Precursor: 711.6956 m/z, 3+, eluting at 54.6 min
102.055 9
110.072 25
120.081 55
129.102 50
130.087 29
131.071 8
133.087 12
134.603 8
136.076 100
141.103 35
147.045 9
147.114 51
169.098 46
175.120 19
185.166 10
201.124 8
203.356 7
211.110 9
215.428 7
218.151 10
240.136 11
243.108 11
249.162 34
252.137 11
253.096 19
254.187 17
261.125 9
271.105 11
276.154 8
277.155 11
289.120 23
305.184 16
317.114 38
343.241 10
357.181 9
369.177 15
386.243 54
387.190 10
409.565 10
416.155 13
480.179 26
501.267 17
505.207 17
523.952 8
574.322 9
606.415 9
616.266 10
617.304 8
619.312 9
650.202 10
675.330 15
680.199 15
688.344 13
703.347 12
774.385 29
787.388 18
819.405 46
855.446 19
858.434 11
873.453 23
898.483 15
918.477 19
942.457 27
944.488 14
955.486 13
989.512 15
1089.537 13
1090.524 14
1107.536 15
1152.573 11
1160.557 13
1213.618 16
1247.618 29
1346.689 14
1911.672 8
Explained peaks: 147.114 y1 +K, 574.322 y5, 855.446 y8 +GSH, 942.457 y9 +S, 1089.537 y10 +F, 1160.557 y11 +A, 1247.618 y12 +S, 1346.689 y13 +V, 169.098 b2 +AP, 688.344 b7, 787.388 b8 +V, 129.102 y1-18, 130.087 y1-17, 955.486 b10-18, 141.103 a2, 357.181 int GGEL, 102.055 imm. E, 110.072 imm. H, 120.081 imm. F, 136.076 imm. Y
Sequences that fit:
#1 APYGGELVVSAFSGSHQDAIK (very likely, 90%)
Theoretical neutral mass: 2132.0538 Da; Error: +5.2 ppm; Share of listed intensity explained: 41%; Source protein: 2-isopropylmalate synthase 2, mitochondrial (LEU9, Q12166); Residues: 353-373; Taxon: Saccharomyces cerevisiae; Neutral mass: 2132.065 Da

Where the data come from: The material is from Saccharomyces cerevisiae. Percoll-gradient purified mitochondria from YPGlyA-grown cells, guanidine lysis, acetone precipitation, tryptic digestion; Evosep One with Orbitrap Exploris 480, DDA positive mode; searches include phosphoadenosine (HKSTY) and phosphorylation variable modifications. Experimental condition: material: mitochondria; genotype: fmp40 deletion; method: Orbitrap Exploris 480, DDA positive mode. The proteins were cleaved with trypsin. Fragmentation by HCD.